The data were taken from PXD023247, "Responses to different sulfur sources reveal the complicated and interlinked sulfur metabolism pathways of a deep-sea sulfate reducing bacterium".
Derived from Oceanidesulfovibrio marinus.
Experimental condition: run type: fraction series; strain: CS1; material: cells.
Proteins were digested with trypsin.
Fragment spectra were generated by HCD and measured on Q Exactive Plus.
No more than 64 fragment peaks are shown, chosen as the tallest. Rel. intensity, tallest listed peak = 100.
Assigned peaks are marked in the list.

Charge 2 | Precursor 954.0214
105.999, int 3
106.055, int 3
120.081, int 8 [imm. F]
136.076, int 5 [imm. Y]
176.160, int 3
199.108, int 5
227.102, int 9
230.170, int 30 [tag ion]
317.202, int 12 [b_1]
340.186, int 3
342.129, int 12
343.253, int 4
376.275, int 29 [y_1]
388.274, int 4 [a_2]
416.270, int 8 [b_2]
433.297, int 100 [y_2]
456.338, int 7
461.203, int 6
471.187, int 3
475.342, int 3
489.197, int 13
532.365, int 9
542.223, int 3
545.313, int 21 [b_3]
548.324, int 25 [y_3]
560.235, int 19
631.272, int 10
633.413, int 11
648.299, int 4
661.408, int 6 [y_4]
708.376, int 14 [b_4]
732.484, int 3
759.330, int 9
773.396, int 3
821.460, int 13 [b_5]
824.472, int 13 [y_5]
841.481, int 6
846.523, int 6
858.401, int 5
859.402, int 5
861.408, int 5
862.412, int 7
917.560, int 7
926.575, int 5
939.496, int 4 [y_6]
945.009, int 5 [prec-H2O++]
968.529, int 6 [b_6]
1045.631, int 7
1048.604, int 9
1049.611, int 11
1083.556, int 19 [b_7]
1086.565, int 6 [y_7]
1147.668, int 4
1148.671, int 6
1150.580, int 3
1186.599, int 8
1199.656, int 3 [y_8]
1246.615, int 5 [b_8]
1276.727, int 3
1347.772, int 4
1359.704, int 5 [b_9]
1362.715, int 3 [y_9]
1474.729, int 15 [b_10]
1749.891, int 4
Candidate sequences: {"[+229.1629]-SVEYLFDYLN[+0.9840]GK[+229.1629]": "90%"}
Mods: a TMT 6/10/11-plex tag on the N-terminus, deamidation on N10 and a TMT 6/10/11-plex tag on K12
Formula: C84[13C]8H137N15[15N]2O26
Precursor mass error: +8.0 ppm
Explained intensity: 59%
Backbone bonds with an ion: 11 of 11
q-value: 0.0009
Taxon: Oceanidesulfovibrio marinus
Observed mass: 1906.028 Da
Order not fixed by the main ion series: none